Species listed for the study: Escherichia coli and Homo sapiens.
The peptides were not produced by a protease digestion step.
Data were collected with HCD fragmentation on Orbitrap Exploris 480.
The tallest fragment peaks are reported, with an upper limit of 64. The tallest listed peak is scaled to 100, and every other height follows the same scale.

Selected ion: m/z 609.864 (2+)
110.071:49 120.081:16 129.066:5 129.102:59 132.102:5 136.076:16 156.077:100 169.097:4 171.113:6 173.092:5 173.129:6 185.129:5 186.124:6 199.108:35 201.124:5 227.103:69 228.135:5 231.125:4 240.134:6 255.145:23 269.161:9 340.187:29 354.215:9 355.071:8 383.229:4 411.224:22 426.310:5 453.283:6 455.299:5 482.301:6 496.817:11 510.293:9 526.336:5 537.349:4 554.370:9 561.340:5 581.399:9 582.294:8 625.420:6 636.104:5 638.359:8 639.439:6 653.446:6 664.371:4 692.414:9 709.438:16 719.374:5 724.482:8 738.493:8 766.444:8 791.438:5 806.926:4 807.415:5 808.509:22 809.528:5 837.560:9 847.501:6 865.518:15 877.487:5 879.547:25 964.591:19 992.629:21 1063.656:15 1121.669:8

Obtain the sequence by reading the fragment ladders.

From precursor m/z 609.864 and charge 2+, the neutral mass comes to 1217.713 Da.

Here is the y series, read from the C-terminus and starting from water plus a proton (19.018):
y1 156.077: +137.059 = H
y2 255.145: +99.068 = V
y3 354.215: +99.070 = V
y4 453.283: +99.068 = V
y6 709.438: +256.155 = tentatively K + Q, order unknown
y7 808.509: +99.071 = V
y8 879.547: +71.038 = A
y9 992.629: +113.082 = L/I
y10 1121.669: +129.040 = E
Final y -> MH+: 97.05 = P

b ions: N-terminus first, starting mass one proton (1.007):
b2 227.103: +226.096 = tentatively E + P, order unknown
b3 340.187: +113.084 = L/I
b4 411.224: +71.037 = A
b5 510.293: +99.069 = V
b6 638.359: +128.066 = Q
b7 766.444: +128.085 = K
b8 865.518: +99.074 = V
b9 964.591: +99.073 = V
b10 1063.656: +99.065 = V
From the last b ion to the whole peptide (MH+, less water): 137.05 = H

The match is PELAVQKVVVH (calculated mass 1217.713 Da). Note that the steps do not separate L from I.

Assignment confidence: near certain
Peaks accounted for: 156.077: y1 | 227.103: b2 | 110.071: Imm-H | 199.108: a2 | 340.187: b3 | 879.547: y8 | 255.145: y2 | 411.224: b4 | 808.509: y7 | 992.629: y9 | 964.591: b9 | 709.438: y6 | 865.518: b8 | 1063.656: b10 | 496.817: y9++ | 692.414: y6-NH3 | 510.293: b5 | 354.215: y3 | 766.444: b7 | 1121.669: y10 | 638.359: b6 | 847.501: b8-H2O | 482.301: a5 | 171.113: internal AV | 453.283: y4 | 455.299: internal VQKV | 561.340: y10++ | 228.135: internal VQ | 426.310: internal KVVV | 185.129: internal LA | 383.229: a4